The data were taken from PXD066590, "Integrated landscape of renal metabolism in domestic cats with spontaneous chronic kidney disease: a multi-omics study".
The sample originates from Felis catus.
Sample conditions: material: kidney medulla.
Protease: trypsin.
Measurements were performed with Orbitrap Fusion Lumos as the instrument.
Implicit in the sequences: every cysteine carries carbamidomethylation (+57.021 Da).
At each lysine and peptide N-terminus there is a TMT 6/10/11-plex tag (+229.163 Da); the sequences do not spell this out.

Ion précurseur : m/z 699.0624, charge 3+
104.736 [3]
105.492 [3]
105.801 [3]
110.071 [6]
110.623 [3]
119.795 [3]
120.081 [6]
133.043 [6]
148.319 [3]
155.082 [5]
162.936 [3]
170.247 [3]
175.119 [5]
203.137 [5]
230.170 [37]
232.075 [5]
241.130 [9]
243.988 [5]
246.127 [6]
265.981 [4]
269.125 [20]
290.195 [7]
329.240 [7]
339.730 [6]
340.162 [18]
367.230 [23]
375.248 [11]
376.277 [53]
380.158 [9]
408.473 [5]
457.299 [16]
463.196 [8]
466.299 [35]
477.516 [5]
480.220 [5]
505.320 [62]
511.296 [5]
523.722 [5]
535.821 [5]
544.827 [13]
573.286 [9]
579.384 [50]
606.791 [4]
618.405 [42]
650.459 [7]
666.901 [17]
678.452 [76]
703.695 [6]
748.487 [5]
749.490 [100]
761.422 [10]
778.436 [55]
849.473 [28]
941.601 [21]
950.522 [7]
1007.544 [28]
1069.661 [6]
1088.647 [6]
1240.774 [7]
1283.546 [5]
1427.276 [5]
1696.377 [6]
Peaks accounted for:
376.277  y1
505.320  y2
618.405  y3
778.436  y4
849.473  y5
950.522  y6
1007.544  y7
367.230  b1
466.299  b2
579.384  b3
290.195  b3^2
678.452  b4
339.730  b4^2
749.490  b5
375.248  b5^2
1088.647  b9
544.827  b9^2
535.821  b9-H2O^2
650.459  a4
155.082  int PG
232.075  int AC
269.125  int PGN
340.162  int APGN
110.071  immonium H
133.043  immonium C(cam)
230.170  tag ion
Peptide candidates:
  HVLVAPGNAGTACLEK | 0.99
Modified residues: only the fixed ones; Theoretical neutral mass: 2094.1661 Da; Precursor mass error: -0.4 ppm; Matched intensity: 76%; Species: Felis catus; Precursor neutral mass: 2094.165 Da; Residues whose order the peaks leave open: P6-A9